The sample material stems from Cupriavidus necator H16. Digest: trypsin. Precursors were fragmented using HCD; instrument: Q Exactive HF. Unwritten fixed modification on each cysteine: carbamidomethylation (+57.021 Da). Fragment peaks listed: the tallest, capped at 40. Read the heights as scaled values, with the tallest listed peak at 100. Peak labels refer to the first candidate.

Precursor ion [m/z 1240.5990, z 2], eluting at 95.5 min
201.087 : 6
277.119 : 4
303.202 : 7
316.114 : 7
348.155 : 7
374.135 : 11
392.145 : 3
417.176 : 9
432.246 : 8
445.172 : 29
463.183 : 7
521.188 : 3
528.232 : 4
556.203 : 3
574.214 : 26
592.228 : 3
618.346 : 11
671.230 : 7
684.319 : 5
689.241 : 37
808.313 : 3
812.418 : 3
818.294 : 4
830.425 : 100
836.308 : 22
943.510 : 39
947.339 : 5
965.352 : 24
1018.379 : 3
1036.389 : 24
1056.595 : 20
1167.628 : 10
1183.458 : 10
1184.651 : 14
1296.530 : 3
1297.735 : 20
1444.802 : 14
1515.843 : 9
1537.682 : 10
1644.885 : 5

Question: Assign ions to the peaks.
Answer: {"y3": 303.202, "y4": 432.246, "y6": 618.346, "y8": 830.425, "y9": 943.510, "y10": 1056.595, "y11": 1184.651, "y12": 1297.735, "y13": 1444.802, "y14": 1515.843, "y15": 1644.885, "b3": 374.135, "b4": 445.172, "b5": 574.214, "b6": 689.241, "b7": 836.308, "b8": 965.352, "b9": 1036.389, "b10": 1183.458, "b11": 1296.530, "b13": 1537.682, "y8-H2O": 812.418, "y11-NH3": 1167.628, "b5-H2O": 556.203, "b6-H2O": 671.230, "b7-H2O": 818.294, "b8-H2O": 947.339, "b9-H2O": 1018.379, "a4": 417.176, "a7": 808.313, "int AE": 201.087, "int FE": 277.119, "int DAE": 316.114, "int FEA": 348.155, "int EDF": 392.145, "int FDAE": 463.183, "int EDFE": 521.188, "int PDSVE": 528.232}

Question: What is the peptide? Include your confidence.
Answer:
#1 [Gln->pyro-Glu]-QFDAEDFEAFLQLLPDSVEGVK (0.99)

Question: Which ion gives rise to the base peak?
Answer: mz=830.425; ion=y8; description=the last 8 residues (PDSVEGVK), charge 1+

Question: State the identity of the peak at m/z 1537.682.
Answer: Assignment for m/z 1537.682: b13, i.e. the first 13 residues (QFDAEDFEAFLQL), charge 1+.

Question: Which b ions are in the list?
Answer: b3, b4, b5, b6, b7, b8, b9, b10, b11 and b13.

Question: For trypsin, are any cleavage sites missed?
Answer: Count: 0.